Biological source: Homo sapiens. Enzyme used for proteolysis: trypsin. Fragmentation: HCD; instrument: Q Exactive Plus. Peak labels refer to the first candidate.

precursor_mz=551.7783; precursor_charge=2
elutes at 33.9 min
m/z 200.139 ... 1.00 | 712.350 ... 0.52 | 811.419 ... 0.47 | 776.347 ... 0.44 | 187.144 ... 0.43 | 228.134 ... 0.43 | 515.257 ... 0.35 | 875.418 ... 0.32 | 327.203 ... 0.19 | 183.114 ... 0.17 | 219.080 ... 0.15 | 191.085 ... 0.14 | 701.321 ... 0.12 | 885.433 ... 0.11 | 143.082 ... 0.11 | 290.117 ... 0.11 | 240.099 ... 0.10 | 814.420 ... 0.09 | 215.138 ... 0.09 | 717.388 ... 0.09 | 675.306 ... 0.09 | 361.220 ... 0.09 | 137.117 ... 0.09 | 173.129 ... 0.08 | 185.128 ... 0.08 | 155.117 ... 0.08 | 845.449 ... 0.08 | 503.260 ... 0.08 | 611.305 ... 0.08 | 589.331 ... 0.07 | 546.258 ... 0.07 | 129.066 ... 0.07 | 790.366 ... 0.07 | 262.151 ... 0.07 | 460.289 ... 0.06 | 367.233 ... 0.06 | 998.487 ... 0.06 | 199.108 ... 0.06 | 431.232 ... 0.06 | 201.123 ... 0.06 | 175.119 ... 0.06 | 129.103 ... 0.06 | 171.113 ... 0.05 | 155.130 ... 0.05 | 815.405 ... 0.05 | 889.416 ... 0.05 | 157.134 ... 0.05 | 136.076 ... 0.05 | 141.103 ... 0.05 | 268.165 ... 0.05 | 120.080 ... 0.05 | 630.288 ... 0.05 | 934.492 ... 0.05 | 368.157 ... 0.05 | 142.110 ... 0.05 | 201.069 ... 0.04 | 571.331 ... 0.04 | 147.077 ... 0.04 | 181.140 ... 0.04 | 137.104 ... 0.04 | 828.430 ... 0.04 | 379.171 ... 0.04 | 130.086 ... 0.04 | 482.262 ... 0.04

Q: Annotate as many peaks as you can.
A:
| m/z | ion |
|---|---|
| 185.128 | y1 +R(+10.01) |
| 431.232 | y3 +VM(+15.99) |
| 546.258 | y4 +D |
| 675.306 | y5 +E |
| 776.347 | y6 +T |
| 875.418 | y7 +V |
| 228.134 | b2 +NL |
| 327.203 | b3 +V |
| 268.165 | y2-CH4SO |
| 367.233 | y3-CH4SO |
| 482.262 | y4-CH4SO |
| 611.305 | y5-CH4SO |
| 712.350 | y6-CH4SO |
| 811.419 | y7-CH4SO |
| 200.139 | a2 |

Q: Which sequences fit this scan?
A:
1. NLVTEDVM(+15.99)R(+10.01) [0.99]

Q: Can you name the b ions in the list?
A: b2 and b3.